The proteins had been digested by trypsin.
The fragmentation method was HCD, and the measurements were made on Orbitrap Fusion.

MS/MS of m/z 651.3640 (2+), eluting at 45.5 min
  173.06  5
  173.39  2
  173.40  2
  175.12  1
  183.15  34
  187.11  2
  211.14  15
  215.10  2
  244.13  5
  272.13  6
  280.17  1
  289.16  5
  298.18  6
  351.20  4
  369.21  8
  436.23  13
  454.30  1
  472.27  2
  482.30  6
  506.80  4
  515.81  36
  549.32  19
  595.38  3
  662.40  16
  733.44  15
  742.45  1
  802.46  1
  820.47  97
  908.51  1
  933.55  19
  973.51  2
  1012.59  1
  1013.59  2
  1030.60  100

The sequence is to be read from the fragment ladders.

A neutral mass of 1300.713 Da follows from the precursor at m/z 651.3640 with charge 2+.

y ions, from the C-terminus, starting at water plus a proton (19.018):
y1 175.12: +156.10 = R
y 289.16: +114.04 = perhaps N, or G + G
y 436.23: +147.07 = F
y 549.32: +113.09 = L/I
y 662.40: +113.08 = L/I
y 733.44: +71.04 = A
y 820.47: +87.03 = S
y 933.55: +113.08 = L/I
y 1030.60: +97.05 = P
End of the y ladder to MH+: 271.12 = a gap that could be D + R

Starting from a proton (1.007), the b series reads from the N-terminus:
b2 173.06: +172.05 = a gap that could be D + G
b3 272.13: +99.07 = V

Reading, N- to C-terminus: [gap 172.05]VPLSALLF[gap 114.04]R (unresolved stretches are given as masses). Read L as L or I.

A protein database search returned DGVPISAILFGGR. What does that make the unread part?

DG weighs 172.048, for the gap of 172.05.
GG weighs 114.043, for the gap of 114.04.
The whole peptide comes to 1300.714 Da, against 1300.713 measured.

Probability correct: 0.99
Fragment assignments: 173.06 [b2+] | 175.12 [y1+] | 183.15 [internal PI-CO] | 211.14 [internal PI] | 244.13 [a3+] | 272.13 [b3+] | 280.17 [internal PIS-H2O] | 289.16 [y3+] | 298.18 [internal PIS] | 369.21 [internal PISA] | 436.23 [y4+] | 482.30 [internal PISAI] | 506.80 [y10-H2O++] | 515.81 [y10++] | 549.32 [y5+] | 595.38 [internal PISAIL] | 662.40 [y6+] | 733.44 [y7+] | 802.46 [y8-H2O+] | 820.47 [y8+] | 933.55 [y9+] | 1030.60 [y10+]